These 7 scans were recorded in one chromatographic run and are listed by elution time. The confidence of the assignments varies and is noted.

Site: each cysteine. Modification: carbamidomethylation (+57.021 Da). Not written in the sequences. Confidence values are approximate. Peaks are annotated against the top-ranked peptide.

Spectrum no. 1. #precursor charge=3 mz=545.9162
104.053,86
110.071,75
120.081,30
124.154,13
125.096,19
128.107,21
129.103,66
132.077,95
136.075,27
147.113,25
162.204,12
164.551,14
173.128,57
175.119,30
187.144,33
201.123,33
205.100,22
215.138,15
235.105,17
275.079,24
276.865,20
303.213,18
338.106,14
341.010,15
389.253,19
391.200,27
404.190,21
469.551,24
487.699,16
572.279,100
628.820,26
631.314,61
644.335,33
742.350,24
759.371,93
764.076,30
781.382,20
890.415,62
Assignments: nothing assigned
Likeliest peptide: no reliable match

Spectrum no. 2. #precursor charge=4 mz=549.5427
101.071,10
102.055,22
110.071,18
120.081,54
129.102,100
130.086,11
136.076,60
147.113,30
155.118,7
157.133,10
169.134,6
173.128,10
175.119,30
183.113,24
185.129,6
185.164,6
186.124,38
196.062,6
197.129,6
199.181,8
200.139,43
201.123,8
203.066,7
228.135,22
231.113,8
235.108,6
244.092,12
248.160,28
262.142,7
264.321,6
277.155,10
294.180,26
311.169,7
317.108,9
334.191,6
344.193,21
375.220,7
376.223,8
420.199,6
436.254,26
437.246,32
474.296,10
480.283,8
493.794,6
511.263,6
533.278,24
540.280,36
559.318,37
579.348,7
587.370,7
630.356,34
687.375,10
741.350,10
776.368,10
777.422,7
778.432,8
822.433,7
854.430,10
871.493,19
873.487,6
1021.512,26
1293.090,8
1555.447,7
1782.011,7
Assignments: nothing assigned
Likeliest peptide: unknown

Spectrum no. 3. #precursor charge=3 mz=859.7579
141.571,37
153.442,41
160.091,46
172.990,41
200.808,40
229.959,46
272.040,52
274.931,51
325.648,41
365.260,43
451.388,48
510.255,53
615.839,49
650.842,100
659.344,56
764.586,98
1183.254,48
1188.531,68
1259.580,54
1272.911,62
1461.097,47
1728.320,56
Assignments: nothing assigned
Likeliest peptide: not identified

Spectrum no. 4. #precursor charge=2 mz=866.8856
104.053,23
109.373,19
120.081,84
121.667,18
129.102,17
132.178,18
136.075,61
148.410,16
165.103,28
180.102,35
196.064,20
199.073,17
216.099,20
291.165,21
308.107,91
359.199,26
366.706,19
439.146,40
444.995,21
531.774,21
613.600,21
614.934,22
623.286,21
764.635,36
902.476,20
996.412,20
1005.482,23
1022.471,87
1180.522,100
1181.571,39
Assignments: nothing assigned
Likeliest peptide: unidentified

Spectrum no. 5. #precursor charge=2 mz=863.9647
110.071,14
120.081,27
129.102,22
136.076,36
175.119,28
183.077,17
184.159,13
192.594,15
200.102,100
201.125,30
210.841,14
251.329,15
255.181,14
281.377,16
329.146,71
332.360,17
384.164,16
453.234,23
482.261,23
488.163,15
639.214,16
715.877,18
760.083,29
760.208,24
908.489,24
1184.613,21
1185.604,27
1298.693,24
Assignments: nothing assigned
Likeliest peptide: unassigned

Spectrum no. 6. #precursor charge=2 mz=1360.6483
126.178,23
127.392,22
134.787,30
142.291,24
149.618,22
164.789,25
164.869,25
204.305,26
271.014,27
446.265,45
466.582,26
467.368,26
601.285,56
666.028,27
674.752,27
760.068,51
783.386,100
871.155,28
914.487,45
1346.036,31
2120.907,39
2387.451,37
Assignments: nothing assigned
Likeliest peptide: unknown

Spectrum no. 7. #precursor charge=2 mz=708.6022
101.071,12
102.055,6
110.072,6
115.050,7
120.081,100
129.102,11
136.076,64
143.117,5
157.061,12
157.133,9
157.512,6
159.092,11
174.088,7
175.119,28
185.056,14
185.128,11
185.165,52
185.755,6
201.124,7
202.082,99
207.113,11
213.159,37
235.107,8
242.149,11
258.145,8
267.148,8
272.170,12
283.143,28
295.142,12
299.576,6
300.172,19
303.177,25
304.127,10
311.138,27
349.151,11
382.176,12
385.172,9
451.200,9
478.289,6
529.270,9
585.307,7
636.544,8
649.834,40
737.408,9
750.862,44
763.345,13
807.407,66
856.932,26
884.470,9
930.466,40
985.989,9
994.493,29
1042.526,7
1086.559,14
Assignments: nothing assigned
Likeliest peptide: no confident match

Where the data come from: The sample material stems from Mus musculus. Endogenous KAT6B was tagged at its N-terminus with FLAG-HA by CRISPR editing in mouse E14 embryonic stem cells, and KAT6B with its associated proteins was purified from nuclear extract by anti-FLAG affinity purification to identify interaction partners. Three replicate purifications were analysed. Recorded for this sample: strain: E14 embryonic stem cells; material: nuclear extract; genotype: endogenous N-terminal FLAG-HA-tagged Kat6b; treatment: FLAG affinity purification, bait KAT6B; extract: anti-FLAG pull-down eluate, in-gel trypsin digest. Protein digestion was performed with trypsin. Run on Orbitrap Fusion Lumos, fragmented with HCD.